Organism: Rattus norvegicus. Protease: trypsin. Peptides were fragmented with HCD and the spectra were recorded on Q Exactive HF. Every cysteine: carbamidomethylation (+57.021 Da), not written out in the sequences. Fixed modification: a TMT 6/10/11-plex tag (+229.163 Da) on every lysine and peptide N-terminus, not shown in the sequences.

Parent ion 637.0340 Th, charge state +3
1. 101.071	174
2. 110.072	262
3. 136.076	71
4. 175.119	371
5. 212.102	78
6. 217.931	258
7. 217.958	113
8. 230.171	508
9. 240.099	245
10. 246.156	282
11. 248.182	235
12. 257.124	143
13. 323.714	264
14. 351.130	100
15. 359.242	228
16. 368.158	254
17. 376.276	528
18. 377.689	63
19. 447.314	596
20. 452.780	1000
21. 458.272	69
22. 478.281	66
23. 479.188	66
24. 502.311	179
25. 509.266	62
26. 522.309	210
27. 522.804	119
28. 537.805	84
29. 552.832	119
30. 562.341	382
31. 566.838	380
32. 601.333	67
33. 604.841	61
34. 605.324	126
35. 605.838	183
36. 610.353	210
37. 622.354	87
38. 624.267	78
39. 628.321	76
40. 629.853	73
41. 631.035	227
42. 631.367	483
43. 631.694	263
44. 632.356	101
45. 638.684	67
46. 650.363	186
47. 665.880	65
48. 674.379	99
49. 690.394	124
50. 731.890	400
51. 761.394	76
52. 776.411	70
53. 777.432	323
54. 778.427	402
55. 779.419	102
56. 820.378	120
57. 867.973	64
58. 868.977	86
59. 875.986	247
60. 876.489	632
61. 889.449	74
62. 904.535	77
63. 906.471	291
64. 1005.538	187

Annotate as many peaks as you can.
b4(2+) = 452.780, y2 = 447.314, y1 = 376.276, intact tag = 230.171, p-NH3(3+) = 631.367, b9(2+) = 731.890, y3 = 562.341, b6(2+) = 566.838, y5 = 777.432, y6 = 906.471, p-H2O(3+) = 631.035, b7(2+) = 610.353, y7 = 1005.538, b5(2+) = 502.311, imm(Q) = 101.071, y4 = 690.394, b8(2+) = 674.379, b4 = 904.535, y6-NH3 = 889.449, b8-NH3(2+) = 665.880

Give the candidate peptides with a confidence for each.
KTTDVESQDAK - 99%

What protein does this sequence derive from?
Zinc finger protein 830 (Znf830, Q3MHS2), residues 104 to 114.

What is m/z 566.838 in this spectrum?
m/z 566.838 corresponds to b6(2+), i.e. the first 6 residues (KTTDVE), charge 2+.

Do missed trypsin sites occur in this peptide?
Missed sites: 1, after K1.